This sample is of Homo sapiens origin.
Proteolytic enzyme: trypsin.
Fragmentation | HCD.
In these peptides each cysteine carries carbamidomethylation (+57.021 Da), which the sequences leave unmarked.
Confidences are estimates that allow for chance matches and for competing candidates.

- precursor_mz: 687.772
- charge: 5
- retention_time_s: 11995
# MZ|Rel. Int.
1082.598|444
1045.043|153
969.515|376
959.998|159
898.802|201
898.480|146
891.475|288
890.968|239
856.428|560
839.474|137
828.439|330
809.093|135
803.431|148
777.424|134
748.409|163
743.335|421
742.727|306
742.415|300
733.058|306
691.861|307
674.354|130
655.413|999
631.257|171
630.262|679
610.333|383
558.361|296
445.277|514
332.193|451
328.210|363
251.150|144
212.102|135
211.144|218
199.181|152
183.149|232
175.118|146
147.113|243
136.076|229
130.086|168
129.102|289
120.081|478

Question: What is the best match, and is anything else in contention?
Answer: RGDWDILILHYLGLDHIGHISGPNSPLIGQK, almost certain

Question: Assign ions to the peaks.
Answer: 129.10 [y1-H2O]; 130.09 [y1-NH3]; 136.08 [imm(Y)]; 147.11 [y1]; 183.15 [int(PL-CO)]; 211.14 [int(PL)]; 212.10 [int(PN)]; 251.15 [int(LH)]; 328.21 [y6++]; 332.19 [y3]; 445.28 [y4]; 558.36 [y5]; 610.33 [b10++]; 630.26 [b5]; 655.41 [y6]; 691.86 [b11++]; 748.41 [b12++]; 809.09 [b21+++]; 828.44 [a7]; 856.43 [b7]; 890.97 [b15++]; 891.48 [b15++ M+1]; 969.52 [b8]; 1082.60 [b9]

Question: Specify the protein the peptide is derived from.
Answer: GPI ethanolamine phosphate transferase 2, catalytic subunit (PIGG, Q5H8A4), residues 205 to 235.

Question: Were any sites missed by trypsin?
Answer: Uncut after R1; total 1.